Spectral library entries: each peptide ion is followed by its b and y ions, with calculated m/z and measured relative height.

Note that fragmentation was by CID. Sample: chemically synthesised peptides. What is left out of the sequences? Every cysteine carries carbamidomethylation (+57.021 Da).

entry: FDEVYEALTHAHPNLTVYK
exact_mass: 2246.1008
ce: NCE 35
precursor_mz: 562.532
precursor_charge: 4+
m_z: [263.103,392.145,409.245,417.740,465.258,488.937,491.214,521.788,531.951,586.305,590.317,619.328,640.841,662.342,697.383,700.685,707.325,732.902,783.320,797.423,834.472,854.357,878.954,919.939,928.489,969.473]
RelativeIntensity: [14,7,1,15,1,9,5,2,3,59,3,34,14,100,9,53,9,19,2,9,3,2,14,1,2,2]
assignment: ["b2+","b3+","y3+","y7++","y12+++","y13+++","b4+","y9++","y14+++","y15+++","y10++","y16+++","y11++","y17+++","y12++","y18+++","b12++","y13++","b6+","y14++","y7+","b7+","y15++","b16++","y16++","b17++"]

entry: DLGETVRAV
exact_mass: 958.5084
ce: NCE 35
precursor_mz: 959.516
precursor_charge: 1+
m_z: [444.293,545.341,615.298,674.383,731.405,771.400,842.437,844.489]
RelativeIntensity: [1,9,1,1,3,11,29,100]
assignment: ["y4+","y5+","b6+","y6+","y7+","b7+","b8+","y8+"]

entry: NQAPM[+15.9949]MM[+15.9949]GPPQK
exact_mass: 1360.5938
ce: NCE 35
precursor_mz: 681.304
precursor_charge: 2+
m_z: [243.109,314.146,372.224,469.277,524.735,526.298,558.234,560.253,624.283,673.334,689.275,804.374,836.310,893.331,951.410,990.384,1048.462,1119.500,1215.495]
RelativeIntensity: [21,27,3,11,34,14,3,29,6,53,2,5,6,6,2,2,100,37,4]
assignment: ["b2+","b3+","y3+","y4+","y9++","y5+","b5+","y10++","y11++","y6+","b6+","y7+","b7+","b8+","y8+","b9+","y9+","y10+","b11+"]

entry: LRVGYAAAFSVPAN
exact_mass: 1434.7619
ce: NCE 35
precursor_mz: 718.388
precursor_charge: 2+
m_z: [301.151,400.219,487.251,568.317,616.843,634.320,652.362,660.383,661.846,705.357,731.420,802.457,949.525,1036.557,1135.626]
RelativeIntensity: [35,2,2,2,2,4,8,3,2,1,3,6,9,4,100]
assignment: ["y3+","y4+","y5+","b11++","b12++","y6+","b13++","b6+","y13++","y7+","b7+","b8+","b9+","b10+","b11+"]